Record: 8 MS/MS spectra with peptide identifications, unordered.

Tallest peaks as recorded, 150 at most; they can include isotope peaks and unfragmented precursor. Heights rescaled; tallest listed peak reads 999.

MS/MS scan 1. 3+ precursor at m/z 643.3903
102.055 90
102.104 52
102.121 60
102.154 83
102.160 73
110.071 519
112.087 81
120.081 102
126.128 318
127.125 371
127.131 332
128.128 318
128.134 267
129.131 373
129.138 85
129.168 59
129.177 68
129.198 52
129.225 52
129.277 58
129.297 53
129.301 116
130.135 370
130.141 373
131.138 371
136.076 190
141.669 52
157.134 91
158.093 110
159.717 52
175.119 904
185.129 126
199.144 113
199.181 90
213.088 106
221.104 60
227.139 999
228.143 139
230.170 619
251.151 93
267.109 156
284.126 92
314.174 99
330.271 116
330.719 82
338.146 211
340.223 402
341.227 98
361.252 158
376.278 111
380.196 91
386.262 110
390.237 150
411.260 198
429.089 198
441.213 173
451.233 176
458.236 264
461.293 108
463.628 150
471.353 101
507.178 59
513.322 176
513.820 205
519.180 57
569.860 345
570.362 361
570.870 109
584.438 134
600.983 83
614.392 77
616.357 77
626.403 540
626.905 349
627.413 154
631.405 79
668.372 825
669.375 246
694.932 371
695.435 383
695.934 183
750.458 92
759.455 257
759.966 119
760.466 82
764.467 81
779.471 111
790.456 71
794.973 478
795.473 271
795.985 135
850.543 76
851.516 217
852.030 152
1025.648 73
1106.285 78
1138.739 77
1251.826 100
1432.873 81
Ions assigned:
mz,ion
175.119,y1 +R
458.236,y4 +PAD
668.372,y6 +PL
513.322,y7++ +K(tmt)
569.860,y8++ +L
626.403,y9++ +L
694.932,y10++ +H
759.455,y11++ +E
794.973,y12++ +A
851.516,y13++ +L
227.139,b2 +(ac)-AL
340.223,b3 +L
411.260,b4 +A
158.093,y1-NH3
441.213,y4-NH3
199.144,a2
157.134,internal LA-CO
185.129,internal LA
251.151,internal HL
267.109,internal EH
284.126,internal PAD
314.174,internal LAE
338.146,internal AEH
380.196,internal EHL
451.233,internal LAEH
471.353,internal LK(tmt)
584.438,internal LLK(tmt)
102.055,imm(E)
110.071,imm(H)
112.087,imm(R-NH3)
230.170,cleaved tag
126.128,reporter
127.125,reporter
127.131,reporter
128.128,reporter
128.134,reporter
129.131,reporter
129.138,reporter
130.135,reporter
130.141,reporter
131.138,reporter
228.143,b2 isotope
341.227,b3 isotope
513.820,y7++ isotope
570.362,y8++ isotope
626.905,y9++ isotope
669.375,y6 isotope
695.435,y10++ isotope
695.934,y10++ 2nd isotope
795.473,y12++ isotope
Candidate sequences:
1. (ac)-ALLAEHLLK(tmt)PLPADR - very high, 99%

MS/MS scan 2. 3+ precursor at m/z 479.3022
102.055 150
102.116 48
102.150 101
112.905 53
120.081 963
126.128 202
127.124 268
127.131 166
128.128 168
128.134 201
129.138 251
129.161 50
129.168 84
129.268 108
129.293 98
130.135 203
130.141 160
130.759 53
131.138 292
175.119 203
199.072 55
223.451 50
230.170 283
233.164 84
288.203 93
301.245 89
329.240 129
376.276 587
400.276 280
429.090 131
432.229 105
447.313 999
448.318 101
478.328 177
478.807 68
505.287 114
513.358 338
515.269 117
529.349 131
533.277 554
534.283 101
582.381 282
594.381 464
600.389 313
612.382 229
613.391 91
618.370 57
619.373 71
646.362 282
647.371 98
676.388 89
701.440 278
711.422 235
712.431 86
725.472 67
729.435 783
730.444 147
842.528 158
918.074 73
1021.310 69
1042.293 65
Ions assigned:
mz,ion
376.276,y1 +K(tmt)
447.313,y2 +A
594.381,y3 +F
329.240,b1 +(tmt)-V
400.276,b2 +A
513.358,b3 +I
600.389,b4 +S
729.435,b5 +E
582.381,b4-H2O
711.422,b5-H2O
301.245,a1
701.440,a5
102.055,imm(E)
120.081,imm(F)
230.170,cleaved tag
126.128,reporter
127.124,reporter
127.131,reporter
128.128,reporter
128.134,reporter
129.138,reporter
130.135,reporter
130.141,reporter
131.138,reporter
448.318,y2 isotope
712.431,b5-H2O isotope
730.444,b5 isotope
Candidate sequences:
1. (tmt)-VAISELFAK(tmt) - very high, 99%

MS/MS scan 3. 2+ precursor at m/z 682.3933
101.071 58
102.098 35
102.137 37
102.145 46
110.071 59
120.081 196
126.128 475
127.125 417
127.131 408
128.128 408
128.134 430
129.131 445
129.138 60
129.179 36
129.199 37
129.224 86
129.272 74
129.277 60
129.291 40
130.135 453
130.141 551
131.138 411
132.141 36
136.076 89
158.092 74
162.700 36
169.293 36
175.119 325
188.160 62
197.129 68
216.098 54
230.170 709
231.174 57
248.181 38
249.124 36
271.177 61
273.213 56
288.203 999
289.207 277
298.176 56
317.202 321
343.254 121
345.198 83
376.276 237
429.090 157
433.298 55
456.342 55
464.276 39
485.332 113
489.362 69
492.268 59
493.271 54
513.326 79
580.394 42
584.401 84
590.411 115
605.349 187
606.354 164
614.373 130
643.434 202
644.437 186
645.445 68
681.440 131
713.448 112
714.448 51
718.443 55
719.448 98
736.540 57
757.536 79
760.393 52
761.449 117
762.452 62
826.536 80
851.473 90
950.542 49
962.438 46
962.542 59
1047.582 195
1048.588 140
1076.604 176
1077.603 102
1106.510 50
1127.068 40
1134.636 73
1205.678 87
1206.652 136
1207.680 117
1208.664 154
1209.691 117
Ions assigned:
mz,ion
175.119,y1 +R
288.203,y2 +L
851.473,y7
950.542,y8 +V
1047.582,y9 +P
317.202,b1 +(tmt)-S
513.326,b3 +PV
614.373,b4 +T
761.449,b5 +F
1076.604,b8 +LSD
158.092,y1-NH3
271.177,y2-NH3
485.332,a3
1048.588,a8
298.176,internal PVT
120.081,imm(F)
230.170,cleaved tag
126.128,reporter
127.125,reporter
127.131,reporter
128.128,reporter
128.134,reporter
129.131,reporter
129.138,reporter
130.135,reporter
130.141,reporter
131.138,reporter
132.141,reporter isotope
231.174,cleaved tag isotope
289.207,y2 isotope
762.452,b5 isotope
1077.603,b8 isotope
Candidate sequences:
1. (tmt)-SPVTFLSDLR - very high, 99%

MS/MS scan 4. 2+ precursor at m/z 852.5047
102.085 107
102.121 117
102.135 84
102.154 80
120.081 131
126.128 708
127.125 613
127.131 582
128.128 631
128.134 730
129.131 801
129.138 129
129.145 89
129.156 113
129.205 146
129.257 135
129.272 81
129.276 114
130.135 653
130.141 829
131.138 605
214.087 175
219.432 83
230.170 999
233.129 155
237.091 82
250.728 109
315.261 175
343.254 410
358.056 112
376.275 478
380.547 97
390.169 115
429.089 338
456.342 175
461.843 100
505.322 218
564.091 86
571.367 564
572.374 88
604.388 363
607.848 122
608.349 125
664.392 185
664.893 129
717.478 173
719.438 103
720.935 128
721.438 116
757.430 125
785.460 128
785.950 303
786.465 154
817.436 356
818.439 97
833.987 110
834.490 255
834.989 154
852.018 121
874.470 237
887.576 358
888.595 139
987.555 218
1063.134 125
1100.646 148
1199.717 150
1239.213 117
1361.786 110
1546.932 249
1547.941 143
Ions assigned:
mz,ion
376.275,y1 +K(tmt)
505.322,y2 +E
604.388,y3 +V
717.478,y4 +I
887.576,y6 +GI
1361.786,y10
343.254,b1 +(tmt)-L
456.342,b2 +L
571.367,b3 +D
817.436,b5 +MD
874.470,b6 +G
987.555,b7 +I
1100.646,b8 +I
1199.717,b9 +V
315.261,a1
230.170,cleaved tag
126.128,reporter
127.125,reporter
127.131,reporter
128.128,reporter
128.134,reporter
129.131,reporter
129.138,reporter
129.145,reporter
130.135,reporter
130.141,reporter
131.138,reporter
572.374,b3 isotope
818.439,b5 isotope
Candidate sequences:
1. (tmt)-LLDMDGIIVEK(tmt) - very high, 99%

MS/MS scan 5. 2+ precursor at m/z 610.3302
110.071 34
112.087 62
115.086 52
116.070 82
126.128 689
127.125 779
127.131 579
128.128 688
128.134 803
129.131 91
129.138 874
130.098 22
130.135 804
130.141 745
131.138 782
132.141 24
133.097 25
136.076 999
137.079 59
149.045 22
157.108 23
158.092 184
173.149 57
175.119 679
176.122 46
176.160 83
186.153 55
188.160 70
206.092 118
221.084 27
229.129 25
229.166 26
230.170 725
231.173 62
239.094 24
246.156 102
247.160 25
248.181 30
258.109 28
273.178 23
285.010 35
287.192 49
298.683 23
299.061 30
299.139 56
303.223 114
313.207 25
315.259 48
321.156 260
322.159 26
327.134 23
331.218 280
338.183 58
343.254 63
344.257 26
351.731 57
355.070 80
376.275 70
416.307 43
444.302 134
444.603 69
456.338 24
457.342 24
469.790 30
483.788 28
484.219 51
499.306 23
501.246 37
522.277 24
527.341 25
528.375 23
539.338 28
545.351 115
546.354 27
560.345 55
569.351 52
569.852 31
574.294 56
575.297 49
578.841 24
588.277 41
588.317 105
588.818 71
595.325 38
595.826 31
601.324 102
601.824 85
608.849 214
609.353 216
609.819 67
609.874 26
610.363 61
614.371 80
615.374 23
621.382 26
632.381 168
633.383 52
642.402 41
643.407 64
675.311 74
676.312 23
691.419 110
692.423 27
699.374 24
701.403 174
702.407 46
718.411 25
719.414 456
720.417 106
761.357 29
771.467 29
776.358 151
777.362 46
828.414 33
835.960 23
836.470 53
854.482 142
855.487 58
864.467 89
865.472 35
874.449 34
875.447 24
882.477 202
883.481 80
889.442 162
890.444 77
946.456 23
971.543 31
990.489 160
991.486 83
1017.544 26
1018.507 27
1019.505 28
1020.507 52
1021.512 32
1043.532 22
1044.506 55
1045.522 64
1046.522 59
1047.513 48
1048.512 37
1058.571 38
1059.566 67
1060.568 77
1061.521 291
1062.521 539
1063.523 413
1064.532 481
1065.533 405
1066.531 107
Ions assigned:
mz,ion
175.119,y1 +R
338.183,y2 +Y
501.246,y3 +Y
588.277,y4 +S
675.311,y5 +S
776.358,y6 +T
889.442,y7 +I
331.218,b1 +(tmt)-T
444.302,b2 +I
545.351,b3 +T
632.381,b4 +S
719.414,b5 +S
882.477,b6 +Y
157.108,y1-H2O
158.092,y1-NH3
321.156,y2-NH3
484.219,y3-NH3
527.341,b3-H2O
614.371,b4-H2O
701.403,b5-H2O
864.467,b6-H2O
303.223,a1
416.307,a2
691.419,a5
854.482,a6
601.324,p-H2O++
299.139,internal YY-CO
327.134,internal YY
112.087,imm(R-NH3)
136.076,imm(Y)
230.170,cleaved tag
126.128,reporter
127.125,reporter
127.131,reporter
128.128,reporter
128.134,reporter
129.131,reporter
129.138,reporter
130.135,reporter
130.141,reporter
131.138,reporter
132.141,reporter isotope
137.079,imm(Y) isotope
176.122,y1 isotope
231.173,cleaved tag isotope
322.159,y2-NH3 isotope
546.354,b3 isotope
601.824,p-H2O++ isotope
615.374,b4-H2O isotope
633.383,b4 isotope
676.312,y5 isotope
692.423,a5 isotope
702.407,b5-H2O isotope
720.417,b5 isotope
777.362,y6 isotope
855.487,a6 isotope
865.472,b6-H2O isotope
883.481,b6 isotope
890.444,y7 isotope
Candidate sequences:
1. (tmt)-TITSSYYR - very high, 99%

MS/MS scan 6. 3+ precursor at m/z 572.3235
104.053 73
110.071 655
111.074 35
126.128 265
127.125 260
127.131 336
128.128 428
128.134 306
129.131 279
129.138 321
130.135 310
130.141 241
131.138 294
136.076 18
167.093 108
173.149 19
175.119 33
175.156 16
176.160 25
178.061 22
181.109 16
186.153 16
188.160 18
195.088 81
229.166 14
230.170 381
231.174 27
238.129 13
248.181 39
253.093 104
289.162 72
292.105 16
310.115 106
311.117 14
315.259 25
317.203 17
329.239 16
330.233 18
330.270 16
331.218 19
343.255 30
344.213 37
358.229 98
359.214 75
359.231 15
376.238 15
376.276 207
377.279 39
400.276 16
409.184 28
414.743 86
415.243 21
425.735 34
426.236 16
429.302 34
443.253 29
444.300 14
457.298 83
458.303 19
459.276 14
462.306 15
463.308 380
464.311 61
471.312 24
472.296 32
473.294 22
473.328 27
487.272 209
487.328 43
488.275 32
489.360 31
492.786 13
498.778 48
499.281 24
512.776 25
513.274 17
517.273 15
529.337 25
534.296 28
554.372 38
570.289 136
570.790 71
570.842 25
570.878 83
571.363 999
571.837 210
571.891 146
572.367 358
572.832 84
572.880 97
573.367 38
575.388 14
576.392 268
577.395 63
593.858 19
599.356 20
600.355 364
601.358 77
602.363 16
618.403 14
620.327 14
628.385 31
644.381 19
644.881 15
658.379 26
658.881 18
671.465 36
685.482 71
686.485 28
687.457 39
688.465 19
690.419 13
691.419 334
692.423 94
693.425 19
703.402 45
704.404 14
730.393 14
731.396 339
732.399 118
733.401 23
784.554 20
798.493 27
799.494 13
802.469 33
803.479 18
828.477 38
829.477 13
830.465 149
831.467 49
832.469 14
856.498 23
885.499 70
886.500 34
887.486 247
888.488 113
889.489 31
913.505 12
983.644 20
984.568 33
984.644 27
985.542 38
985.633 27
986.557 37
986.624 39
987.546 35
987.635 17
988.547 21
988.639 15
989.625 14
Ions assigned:
mz,ion
376.276,y1 +K(tmt)
463.308,y2 +S
576.392,y3 +I
691.419,y4 +D
828.477,y5 +H
414.743,y5++
885.499,y6 +G
443.253,y6++
984.568,y7 +V
492.786,y7++
359.214,b1 +(tmt)-E
487.272,b2 +Q
600.355,b3 +L
731.396,b4 +M
830.465,b5 +V
887.486,b6 +G
512.776,b7++ +H
570.289,b8++ +D
331.218,a1
459.276,a2
703.402,a4
802.469,a5
167.093,internal GH-CO
195.088,internal GH
253.093,internal HD
310.115,internal GHD
409.184,internal VGHD
104.053,imm(M)
110.071,imm(H)
230.170,cleaved tag
126.128,reporter
127.125,reporter
127.131,reporter
128.128,reporter
128.134,reporter
129.131,reporter
129.138,reporter
130.135,reporter
130.141,reporter
131.138,reporter
111.074,imm(H) isotope
231.174,cleaved tag isotope
311.117,internal GHD isotope
377.279,y1 isotope
415.243,y5++ isotope
464.311,y2 isotope
488.275,b2 isotope
513.274,b7++ isotope
570.790,b8++ isotope
577.395,y3 isotope
601.358,b3 isotope
602.363,b3 2nd isotope
692.423,y4 isotope
693.425,y4 2nd isotope
704.404,a4 isotope
732.399,b4 isotope
733.401,b4 2nd isotope
803.479,a5 isotope
829.477,y5 isotope
831.467,b5 isotope
832.469,b5 2nd isotope
886.500,y6 isotope
888.488,b6 isotope
889.489,b6 2nd isotope
Candidate sequences:
1. (tmt)-EQLMVGHDISK(tmt) - very high, 99%

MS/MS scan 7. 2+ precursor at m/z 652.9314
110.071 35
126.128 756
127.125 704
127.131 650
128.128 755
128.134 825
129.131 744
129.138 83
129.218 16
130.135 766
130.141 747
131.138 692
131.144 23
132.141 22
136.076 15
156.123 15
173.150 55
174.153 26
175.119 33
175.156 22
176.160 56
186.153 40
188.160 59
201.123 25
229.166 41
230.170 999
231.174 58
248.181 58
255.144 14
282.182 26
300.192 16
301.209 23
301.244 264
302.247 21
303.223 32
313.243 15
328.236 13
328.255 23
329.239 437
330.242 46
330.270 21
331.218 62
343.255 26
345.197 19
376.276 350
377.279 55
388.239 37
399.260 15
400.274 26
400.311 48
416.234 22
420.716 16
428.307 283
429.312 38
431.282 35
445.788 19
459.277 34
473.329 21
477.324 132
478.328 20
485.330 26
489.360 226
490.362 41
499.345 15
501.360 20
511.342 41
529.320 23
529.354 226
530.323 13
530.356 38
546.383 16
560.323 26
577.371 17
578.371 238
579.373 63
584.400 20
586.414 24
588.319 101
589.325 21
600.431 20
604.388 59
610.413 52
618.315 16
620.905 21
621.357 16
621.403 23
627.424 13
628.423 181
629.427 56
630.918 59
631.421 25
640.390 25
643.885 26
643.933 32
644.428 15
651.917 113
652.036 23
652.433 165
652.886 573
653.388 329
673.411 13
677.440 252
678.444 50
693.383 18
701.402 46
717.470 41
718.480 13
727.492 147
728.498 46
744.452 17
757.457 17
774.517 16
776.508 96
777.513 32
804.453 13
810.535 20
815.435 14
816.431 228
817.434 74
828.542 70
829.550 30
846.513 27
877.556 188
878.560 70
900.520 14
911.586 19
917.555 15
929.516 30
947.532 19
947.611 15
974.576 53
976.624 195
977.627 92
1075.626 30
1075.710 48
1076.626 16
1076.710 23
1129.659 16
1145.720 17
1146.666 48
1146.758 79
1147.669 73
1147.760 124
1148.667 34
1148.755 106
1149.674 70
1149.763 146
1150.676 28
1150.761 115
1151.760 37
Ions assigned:
mz,ion
376.276,y1 +K(tmt)
477.324,y2 +T
578.371,y3 +T
677.440,y4 +V
776.508,y5 +V
877.556,y6 +T
976.624,y7 +V
329.239,b1 +(tmt)-V
428.307,b2 +V
529.354,b3 +T
628.423,b4 +V
727.492,b5 +V
828.542,b6 +T
511.342,b3-H2O
610.413,b4-H2O
810.535,b6-H2O
301.244,a1
400.311,a2
501.360,a3
600.431,a4
643.933,p-H2O++
201.123,internal VT
282.182,internal VTV-H2O
300.192,internal VTV
399.260,internal VTVV
230.170,cleaved tag
126.128,reporter
127.125,reporter
127.131,reporter
128.128,reporter
128.134,reporter
129.131,reporter
129.138,reporter
130.135,reporter
130.141,reporter
131.138,reporter
131.144,reporter
132.141,reporter isotope
231.174,cleaved tag isotope
302.247,a1 isotope
330.242,b1 isotope
377.279,y1 isotope
429.312,b2 isotope
478.328,y2 isotope
530.356,b3 isotope
579.373,y3 isotope
629.427,b4 isotope
644.428,p-H2O++ isotope
678.444,y4 isotope
728.498,b5 isotope
777.513,y5 isotope
829.550,b6 isotope
878.560,y6 isotope
977.627,y7 isotope
Candidate sequences:
1. (tmt)-VVTVVTTK(tmt) - very high, 99%

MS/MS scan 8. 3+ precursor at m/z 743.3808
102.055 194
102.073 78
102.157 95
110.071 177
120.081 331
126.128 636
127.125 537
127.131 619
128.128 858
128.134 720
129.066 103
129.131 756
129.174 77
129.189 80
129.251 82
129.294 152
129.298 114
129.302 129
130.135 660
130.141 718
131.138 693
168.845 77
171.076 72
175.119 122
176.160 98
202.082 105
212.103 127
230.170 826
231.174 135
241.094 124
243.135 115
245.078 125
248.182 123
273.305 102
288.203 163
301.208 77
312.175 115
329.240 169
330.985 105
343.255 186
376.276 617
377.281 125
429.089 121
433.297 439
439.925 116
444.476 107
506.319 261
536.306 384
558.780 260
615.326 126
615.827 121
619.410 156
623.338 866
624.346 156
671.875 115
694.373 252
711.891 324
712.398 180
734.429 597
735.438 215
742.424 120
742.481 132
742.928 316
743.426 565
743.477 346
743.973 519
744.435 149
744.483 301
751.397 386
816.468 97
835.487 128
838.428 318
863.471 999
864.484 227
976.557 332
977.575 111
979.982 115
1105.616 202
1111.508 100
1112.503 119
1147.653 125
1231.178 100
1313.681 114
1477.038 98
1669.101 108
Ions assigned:
mz,ion
376.276,y1 +K(tmt)
536.306,y2 +C(cam)
623.338,y3 +S
312.175,y3++
694.373,y4 +A
751.397,y5 +G
838.428,y6 +S
343.255,b1 +(tmt)-L
506.319,b2 +Y
734.429,b4 +LD
863.471,b5 +E
976.557,b6 +L
129.066,internal GA
202.082,internal NS
243.135,internal EL
245.078,internal DE
102.055,imm(E)
230.170,cleaved tag
126.128,reporter
127.125,reporter
127.131,reporter
128.128,reporter
128.134,reporter
129.131,reporter
130.135,reporter
130.141,reporter
131.138,reporter
231.174,cleaved tag isotope
377.281,y1 isotope
624.346,y3 isotope
735.438,b4 isotope
Candidate sequences:
1. (tmt)-LYLDELEGGGNSGASC(cam)K(tmt) - very high, 99%

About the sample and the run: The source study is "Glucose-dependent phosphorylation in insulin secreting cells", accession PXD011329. The sample analysed here came from Rattus norvegicus. For digestion, trypsin was used. Acquisition was done on LTQ Orbitrap Elite.